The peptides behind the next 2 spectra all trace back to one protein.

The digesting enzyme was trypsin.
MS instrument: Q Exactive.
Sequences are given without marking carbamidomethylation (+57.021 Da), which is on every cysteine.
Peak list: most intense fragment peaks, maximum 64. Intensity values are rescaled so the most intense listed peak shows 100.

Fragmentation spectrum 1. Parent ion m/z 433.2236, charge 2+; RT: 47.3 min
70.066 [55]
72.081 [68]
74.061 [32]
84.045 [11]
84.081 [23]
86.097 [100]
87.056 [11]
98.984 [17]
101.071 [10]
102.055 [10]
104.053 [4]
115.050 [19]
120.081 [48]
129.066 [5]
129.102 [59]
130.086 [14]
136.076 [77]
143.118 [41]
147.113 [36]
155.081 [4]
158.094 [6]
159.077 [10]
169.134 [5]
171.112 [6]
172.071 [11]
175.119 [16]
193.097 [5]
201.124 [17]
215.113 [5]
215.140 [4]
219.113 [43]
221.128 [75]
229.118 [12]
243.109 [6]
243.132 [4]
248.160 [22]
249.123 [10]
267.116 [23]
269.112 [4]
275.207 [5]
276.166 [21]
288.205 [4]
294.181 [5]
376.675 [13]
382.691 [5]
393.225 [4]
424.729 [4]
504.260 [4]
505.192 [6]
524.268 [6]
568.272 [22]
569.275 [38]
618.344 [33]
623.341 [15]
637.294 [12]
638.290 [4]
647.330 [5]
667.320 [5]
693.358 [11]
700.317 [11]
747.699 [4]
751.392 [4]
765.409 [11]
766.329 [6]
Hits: {"GGGAVETFK": "secure"}
Peak identities:
imm(V): 72.081
imm(T): 74.061
imm(E-H2O): 84.045
imm(K-NH3): 84.081
a2: 87.056
imm(E): 102.055
b2: 115.050
imm(F): 120.081
y1-H2O: 129.102
y1-NH3: 130.086
y1: 147.113
b3: 172.071
a4: 215.113
b4: 243.109
y2: 294.181
y4: 524.268
y5: 623.341
y7: 751.392

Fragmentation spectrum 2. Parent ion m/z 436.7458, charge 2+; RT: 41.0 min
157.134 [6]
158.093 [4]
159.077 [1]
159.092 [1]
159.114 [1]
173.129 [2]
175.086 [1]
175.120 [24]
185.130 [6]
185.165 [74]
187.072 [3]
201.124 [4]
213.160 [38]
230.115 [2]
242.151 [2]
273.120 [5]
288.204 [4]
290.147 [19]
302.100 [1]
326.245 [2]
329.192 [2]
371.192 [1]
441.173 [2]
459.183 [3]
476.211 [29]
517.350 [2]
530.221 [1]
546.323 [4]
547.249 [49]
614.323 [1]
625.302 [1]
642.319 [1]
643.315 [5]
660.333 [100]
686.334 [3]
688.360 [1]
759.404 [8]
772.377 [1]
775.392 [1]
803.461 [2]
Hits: {"LVLAGEDR": "secure"}
Peak identities:
int. LA-CO: 157.134
y1-NH3: 158.093
int. GE-CO: 159.077
y1: 175.120
int. LA: 185.130
a2: 185.165
int. GE: 187.072
b2: 213.160
int. LAG: 242.151
y2-NH3: 273.120
y2: 290.147
int. GED: 302.100
b3: 326.245
int. LAGE: 371.192
y4-NH3: 459.183
y4: 476.211
y5-NH3: 530.221
y5: 547.249
y6-H2O: 642.319
y6: 660.333
y7: 759.404

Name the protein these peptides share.
Mitochondrial carrier protein (THAPSDRAFT_25808, B8CG34, Thalassiosira pseudonana).

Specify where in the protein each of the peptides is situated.
LVLAGEDR (76-83), GGGAVETFK (119-127).

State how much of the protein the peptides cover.
They cover 17 of 256 residues (7%).